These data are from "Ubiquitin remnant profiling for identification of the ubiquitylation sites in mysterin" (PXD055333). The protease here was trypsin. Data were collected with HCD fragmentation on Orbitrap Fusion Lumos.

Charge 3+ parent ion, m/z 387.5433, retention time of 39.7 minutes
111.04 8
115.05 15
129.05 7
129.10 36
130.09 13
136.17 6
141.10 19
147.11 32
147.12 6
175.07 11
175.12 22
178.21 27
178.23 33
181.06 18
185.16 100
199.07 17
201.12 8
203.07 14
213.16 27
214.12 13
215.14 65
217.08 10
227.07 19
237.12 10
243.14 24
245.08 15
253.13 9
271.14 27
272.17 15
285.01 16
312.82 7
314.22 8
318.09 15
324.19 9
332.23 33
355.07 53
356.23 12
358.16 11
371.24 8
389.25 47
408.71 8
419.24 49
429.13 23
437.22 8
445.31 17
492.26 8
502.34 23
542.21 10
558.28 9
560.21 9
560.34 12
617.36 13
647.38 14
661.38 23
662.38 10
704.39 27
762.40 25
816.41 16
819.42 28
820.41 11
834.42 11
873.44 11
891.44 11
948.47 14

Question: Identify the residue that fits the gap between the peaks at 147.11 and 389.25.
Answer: For a gap of 242.14, the match is lysine (K) with a diglycine remnant of ubiquitin, with residue mass 242.14.

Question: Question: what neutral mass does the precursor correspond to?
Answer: 1159.608 Da, found by subtracting 1.00728 from the m/z and multiplying the difference by 3.

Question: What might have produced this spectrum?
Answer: VLEDSDLK[+114.0429]K
Posterior probability: 99%
Close rivals: none in contention

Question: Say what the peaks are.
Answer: [(147.11, "y1"), (389.25, "y2"), (502.34, "y3"), (617.36, "y4"), (704.39, "y5"), (819.42, "y6"), (948.47, "y7"), (213.16, "b2"), (129.10, "y1-H2O"), (130.09, "y1-NH3"), (371.24, "y2-H2O"), (324.19, "b3-H2O"), (185.16, "a2"), (318.09, "internal DSD"), (358.16, "internal LED")]